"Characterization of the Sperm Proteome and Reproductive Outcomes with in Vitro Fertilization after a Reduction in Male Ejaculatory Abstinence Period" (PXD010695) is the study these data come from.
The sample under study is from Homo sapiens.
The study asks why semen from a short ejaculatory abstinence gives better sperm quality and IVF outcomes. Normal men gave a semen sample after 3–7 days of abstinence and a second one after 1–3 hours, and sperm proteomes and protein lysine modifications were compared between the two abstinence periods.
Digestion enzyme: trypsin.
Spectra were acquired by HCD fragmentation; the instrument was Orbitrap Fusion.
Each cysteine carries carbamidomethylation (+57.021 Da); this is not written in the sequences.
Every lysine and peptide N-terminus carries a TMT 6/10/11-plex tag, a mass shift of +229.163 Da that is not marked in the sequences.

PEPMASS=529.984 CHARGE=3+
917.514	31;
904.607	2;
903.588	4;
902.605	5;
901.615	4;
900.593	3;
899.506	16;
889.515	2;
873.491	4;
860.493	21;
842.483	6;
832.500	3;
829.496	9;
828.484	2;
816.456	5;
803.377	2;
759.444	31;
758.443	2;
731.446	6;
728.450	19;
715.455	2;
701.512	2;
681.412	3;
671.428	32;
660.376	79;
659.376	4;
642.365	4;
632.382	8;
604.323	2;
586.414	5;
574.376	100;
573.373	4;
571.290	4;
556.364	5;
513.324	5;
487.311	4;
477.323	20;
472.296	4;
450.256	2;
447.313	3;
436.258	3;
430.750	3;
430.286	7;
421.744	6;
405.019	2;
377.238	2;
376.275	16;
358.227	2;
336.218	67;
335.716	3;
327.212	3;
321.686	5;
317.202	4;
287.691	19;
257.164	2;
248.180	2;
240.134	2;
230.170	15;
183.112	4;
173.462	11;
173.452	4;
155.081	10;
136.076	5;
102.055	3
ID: SLTEVTGPPTK
Match probability: 99%
PTMs: only the fixed ones | Elemental formula: C65[13C]8H124N14[15N]2O22 | Calculated monoisotopic mass: 1586.9285 Da | Share of listed intensity explained: 81% | Bonds covered: 9 of 10 | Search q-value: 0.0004 | Neutral mass: 1586.930 Da | Order not fixed by the main ion series: T3-E4
Peaks accounted for: y1 at 376.275; y2 at 477.323; y3 at 574.376; y3 2+ at 287.691; y4 at 671.428; y4 2+ at 336.218; y5 at 728.450; y6 at 829.496; b1 at 317.202; b2 at 430.286; b4 at 660.376; b5 at 759.444; b6 at 860.493; b7 at 917.514; y3-H2O at 556.364; y4-H2O 2+ at 327.212; b3-H2O at 513.324; b4-H2O at 642.365; b6-H2O at 842.483; b7-H2O at 899.506; a4 at 632.382; a5 at 731.446; a6 at 832.500; a7 at 889.515; GP internal at 155.081; imm. E at 102.055; whole tag at 230.170